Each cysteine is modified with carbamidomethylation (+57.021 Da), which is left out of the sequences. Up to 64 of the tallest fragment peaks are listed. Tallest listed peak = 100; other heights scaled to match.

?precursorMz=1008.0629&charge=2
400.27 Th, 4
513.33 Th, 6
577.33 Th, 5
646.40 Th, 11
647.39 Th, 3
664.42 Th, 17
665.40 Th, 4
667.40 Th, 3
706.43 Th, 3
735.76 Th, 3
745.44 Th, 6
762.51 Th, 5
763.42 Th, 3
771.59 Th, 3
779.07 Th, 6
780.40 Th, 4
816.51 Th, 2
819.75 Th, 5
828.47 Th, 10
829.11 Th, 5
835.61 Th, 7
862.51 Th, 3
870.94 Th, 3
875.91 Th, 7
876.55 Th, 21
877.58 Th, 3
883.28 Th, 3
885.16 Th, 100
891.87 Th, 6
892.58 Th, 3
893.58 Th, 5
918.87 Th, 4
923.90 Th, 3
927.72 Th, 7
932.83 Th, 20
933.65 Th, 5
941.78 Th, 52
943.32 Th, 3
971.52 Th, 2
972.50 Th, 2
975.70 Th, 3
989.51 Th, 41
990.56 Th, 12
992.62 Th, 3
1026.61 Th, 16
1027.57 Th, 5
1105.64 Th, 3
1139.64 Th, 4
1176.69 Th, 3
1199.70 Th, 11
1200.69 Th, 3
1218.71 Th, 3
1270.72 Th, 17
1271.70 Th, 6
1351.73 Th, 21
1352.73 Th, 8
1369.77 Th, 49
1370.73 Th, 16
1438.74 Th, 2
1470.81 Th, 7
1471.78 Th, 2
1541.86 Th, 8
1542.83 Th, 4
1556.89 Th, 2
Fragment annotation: 577.33 b5 | 646.40 y6 or b6-H2O | 664.42 b6 | 665.40 b6 isotope | 745.44 y7 | 816.51 y8 | 828.47 b16++ | 876.55 b8 | 877.58 b8 isotope | 885.16 b17++ | 941.78 b18++ | 971.52 b9-H2O | 989.51 b9 | 990.56 b9 isotope | 1026.61 y10 | 1027.57 y10 isotope | 1139.64 y11 | 1199.70 b11 | 1200.69 b11 isotope | 1270.72 b12 | 1271.70 b12 isotope | 1351.73 y13 | 1369.77 b13 | 1370.73 b13 isotope | 1438.74 y14 | 1470.81 b14 | 1471.78 b14 isotope | 1541.86 b15 | 1542.83 b15 isotope
Possible sequences: {"VLNHLSPDLPLAVTANLID": "99%"}
Modified residues: none
Elemental formula: C91H151N23O28
Calculated monoisotopic mass: 2014.1099 Da
Explained intensity: 75%
Bonds covered: 12 of 18
Neutral mass: 2014.111 Da
Termini: one end was not made by the enzyme
Residues the ladder does not order: V1-L5, P7-D8, P10-L11

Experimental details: Sample details: run type: standard; material: synthetic tryptic peptide pool. Instrument: Orbitrap Fusion ETD; fragmentation: CID. The fragment scans are low resolution (about ±0.5 m/z). Origin: chemical peptide synthesis.